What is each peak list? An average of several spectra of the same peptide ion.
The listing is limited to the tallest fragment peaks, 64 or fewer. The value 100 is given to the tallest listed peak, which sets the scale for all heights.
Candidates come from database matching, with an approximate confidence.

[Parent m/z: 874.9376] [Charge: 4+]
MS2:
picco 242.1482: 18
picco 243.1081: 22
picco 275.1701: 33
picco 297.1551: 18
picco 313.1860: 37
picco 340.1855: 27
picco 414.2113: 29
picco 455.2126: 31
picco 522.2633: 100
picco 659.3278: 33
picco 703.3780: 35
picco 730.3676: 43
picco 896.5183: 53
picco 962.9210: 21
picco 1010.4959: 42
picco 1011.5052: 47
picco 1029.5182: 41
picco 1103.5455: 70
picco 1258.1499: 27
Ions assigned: y4 (522.2633); y5 +H (659.3278); y6 +A (730.3676); y17^2 (1010.4959); y19^2 +N(deam)A (1103.5455); y22^2 +PLV (1258.1499); b4 (414.2113); b19-18^2 (1011.5052); int. IQ (242.1482); int. PLE (340.1855); int. PLED (455.2126)
Rank 1: AGVWPLEDNPLVN(deam)APHIQSELVAEWAHPYSR
Probability correct: 0.60

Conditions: Origin (species): Escherichia coli. MS2 fragmentation method: HCD.